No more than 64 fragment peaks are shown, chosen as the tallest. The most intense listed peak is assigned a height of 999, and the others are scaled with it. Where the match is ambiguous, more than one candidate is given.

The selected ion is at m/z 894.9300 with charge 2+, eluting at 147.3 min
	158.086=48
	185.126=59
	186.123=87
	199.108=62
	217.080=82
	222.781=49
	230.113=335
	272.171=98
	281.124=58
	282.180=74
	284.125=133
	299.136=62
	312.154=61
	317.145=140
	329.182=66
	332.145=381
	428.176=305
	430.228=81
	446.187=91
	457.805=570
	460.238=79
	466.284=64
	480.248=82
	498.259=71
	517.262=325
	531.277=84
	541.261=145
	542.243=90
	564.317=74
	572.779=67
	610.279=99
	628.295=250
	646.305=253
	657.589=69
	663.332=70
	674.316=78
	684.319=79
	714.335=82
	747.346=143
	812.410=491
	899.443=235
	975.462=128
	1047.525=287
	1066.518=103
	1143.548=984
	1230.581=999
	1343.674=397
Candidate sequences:
- ESTQLSPADLTEGKPTD	99%
Monoisotopic mass: 1787.8425 Da
Mass error: +1.6 ppm
Source protein: RNA cytosine C(5)-methyltransferase NSUN2 (NSUN2, Q08J23)
Taxon: Homo sapiens
Explained peaks: 332.145 [y3], 460.238 [y4], 517.262 [y5], 747.346 [y7], 975.462 [y9], 1230.581 [y12], 1343.674 [y13], 217.080 [b2], 446.187 [b4], 646.305 [b6], 1143.548 [b11], 663.332 [y13-H2O++], 428.176 [b4-H2O], 541.261 [b5-H2O], 542.243 [b5-NH3], 628.295 [b6-H2O], 186.123 [internal-GK], 199.108 [internal-PT], 230.113 [internal-TQ], 284.125 [internal-PAD], 299.136 [internal-STQ-H2O], 317.145 [internal-STQ], 329.182 [internal-QLS], 430.228 [internal-STQL]

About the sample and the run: Organism of origin: Homo sapiens. Sample conditions: strain: U2OS; material: whole cell lysate; method: SILAC (light vs heavy arginine), Q Exactive Top10 DDA. Fragment ions were generated by HCD.